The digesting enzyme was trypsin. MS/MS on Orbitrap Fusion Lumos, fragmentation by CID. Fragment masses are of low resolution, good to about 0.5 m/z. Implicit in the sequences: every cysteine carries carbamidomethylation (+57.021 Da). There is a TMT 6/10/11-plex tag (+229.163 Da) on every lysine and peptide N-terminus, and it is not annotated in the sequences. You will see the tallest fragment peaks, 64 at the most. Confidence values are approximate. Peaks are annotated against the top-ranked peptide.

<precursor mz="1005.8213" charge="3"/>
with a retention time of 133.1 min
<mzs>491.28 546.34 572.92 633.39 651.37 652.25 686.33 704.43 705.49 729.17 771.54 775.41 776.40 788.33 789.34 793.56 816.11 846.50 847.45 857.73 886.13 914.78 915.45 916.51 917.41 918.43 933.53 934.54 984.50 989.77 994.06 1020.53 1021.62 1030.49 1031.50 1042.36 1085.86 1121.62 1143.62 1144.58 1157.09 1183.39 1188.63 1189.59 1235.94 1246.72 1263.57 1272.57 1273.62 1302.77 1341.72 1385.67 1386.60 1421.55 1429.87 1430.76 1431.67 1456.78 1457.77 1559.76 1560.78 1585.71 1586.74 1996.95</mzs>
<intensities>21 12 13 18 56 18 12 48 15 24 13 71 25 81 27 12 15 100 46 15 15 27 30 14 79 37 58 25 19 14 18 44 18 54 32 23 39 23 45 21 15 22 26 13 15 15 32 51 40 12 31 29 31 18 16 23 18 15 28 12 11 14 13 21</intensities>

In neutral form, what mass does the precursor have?
Mass (neutral) 3014.442 Da, computed as (m/z − 1.00728) × 3.

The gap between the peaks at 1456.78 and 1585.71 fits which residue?
Difference 128.93, in line with glutamate (E) (residue mass 129.04).

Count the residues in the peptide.
29 amino acid residues.

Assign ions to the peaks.
846.50 -> b8, 788.33 -> y6, 917.41 -> y7, 775.41 -> b7, 933.53 -> b9, 651.37 -> y5, 1030.49 -> y8, 1272.57 -> y10, 704.43 -> b6, 847.45 -> b8 isotope, 1143.62 -> y9, 1020.53 -> b10, 1273.62 -> y10 isotope, 1085.86 -> y21++, 918.43 -> y7 isotope, 1031.50 -> y8 isotope, 1263.57 -> b25++, 1386.60 -> y11 isotope, 915.45 -> b9-H2O, 1385.67 -> y11, 914.78 -> y17++, 789.34 -> y6 isotope, 1188.63 -> b12, 776.40 -> b7 isotope, 934.54 -> b9 isotope, 729.17 -> y12++, 1042.36 -> y20++, 1430.76 -> b16, 491.28 -> y4, 1144.58 -> y9 isotope, 984.50 -> b21-H2O++, 1431.67 -> b16 isotope, 652.25 -> y5 isotope, 1421.55 -> b28++, 1021.62 -> b10 isotope, 633.39 -> b5, 1456.78 -> y12, 705.49 -> b6 isotope, 1235.94 -> y25++, 816.11 -> b18++, 886.13 -> y16++, 857.73 -> y15++, 916.51 -> b9-H2O isotope, 1585.71 -> y13, 771.54 -> b17-H2O++ or y23+++, 1189.59 -> b12 isotope, 1586.74 -> y13 isotope, 1302.77 -> b14, 546.34 -> b4, 793.56 -> y13++, 686.33 -> b6-H2O, 1559.76 -> b17, 1560.78 -> b17 isotope

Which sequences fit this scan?
SASASAAASSPAGGGAEALELLEHCGVCR
Estimated probability: 0.99

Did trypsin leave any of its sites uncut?
It has none.